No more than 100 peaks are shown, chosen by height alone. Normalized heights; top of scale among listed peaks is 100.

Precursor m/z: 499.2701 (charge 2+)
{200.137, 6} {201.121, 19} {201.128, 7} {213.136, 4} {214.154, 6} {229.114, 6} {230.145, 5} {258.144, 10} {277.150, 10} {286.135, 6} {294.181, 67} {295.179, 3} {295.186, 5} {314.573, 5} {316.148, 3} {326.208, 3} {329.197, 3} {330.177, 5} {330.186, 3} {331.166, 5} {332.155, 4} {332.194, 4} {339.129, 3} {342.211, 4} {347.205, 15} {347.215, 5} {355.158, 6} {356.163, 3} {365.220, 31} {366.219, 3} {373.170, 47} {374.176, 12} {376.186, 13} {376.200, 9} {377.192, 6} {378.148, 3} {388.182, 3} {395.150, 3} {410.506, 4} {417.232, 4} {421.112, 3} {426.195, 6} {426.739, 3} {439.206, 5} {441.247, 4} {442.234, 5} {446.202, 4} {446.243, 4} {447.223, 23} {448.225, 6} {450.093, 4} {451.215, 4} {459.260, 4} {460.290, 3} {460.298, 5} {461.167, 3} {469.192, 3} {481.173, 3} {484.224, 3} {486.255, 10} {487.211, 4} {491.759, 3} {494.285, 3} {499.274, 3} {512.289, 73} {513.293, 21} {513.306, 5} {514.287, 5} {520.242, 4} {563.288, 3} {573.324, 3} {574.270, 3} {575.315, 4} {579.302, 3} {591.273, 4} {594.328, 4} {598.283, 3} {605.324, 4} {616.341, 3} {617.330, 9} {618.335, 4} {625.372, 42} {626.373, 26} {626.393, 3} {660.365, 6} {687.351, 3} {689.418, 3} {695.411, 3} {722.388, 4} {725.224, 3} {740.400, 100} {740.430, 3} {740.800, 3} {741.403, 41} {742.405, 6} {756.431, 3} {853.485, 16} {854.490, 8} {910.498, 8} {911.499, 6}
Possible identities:
#1 SGLDIFAKF (firm, 99%)
Monoisotopic mass: 996.5280 Da
Cleavages seen: 7 of 8
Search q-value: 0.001
Neutral mass: 996.526 Da
Residues the ladder does not order: K8-F9
Marked peaks: 294.181 y2 +KF | 365.220 y3 +A | 512.289 y4 +F | 625.372 y5 +I | 740.400 y6 +D | 853.485 y7 +L | 910.498 y8 +G | 258.144 b3 +SGL | 373.170 b4 +D | 486.255 b5 +I | 277.150 y2-NH3 | 722.388 y6-H2O | 355.158 b4-H2O | 499.274 precursor 2+ | 332.194 IFA internal | 376.186 DIF internal | 447.223 DIFA internal | 460.290 IFAK internal | 295.186 y2 isotope | 356.163 b4-H2O isotope | 374.176 b4 isotope | 377.192 DIF internal isotope | 448.225 DIFA internal isotope | 513.293 y4 isotope | 626.373 y5 isotope | 741.403 y6 isotope | 742.405 y6 2nd isotope | 854.490 y7 isotope | 911.499 y8 isotope

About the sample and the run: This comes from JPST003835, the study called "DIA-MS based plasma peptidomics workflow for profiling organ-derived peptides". Sample origin: Mus musculus. Conditions of this sample: material: plasma; extract: endogenous peptide extract. Take into account that no protease digestion was applied to these peptides. Mass spectrometer: timsTOF HT.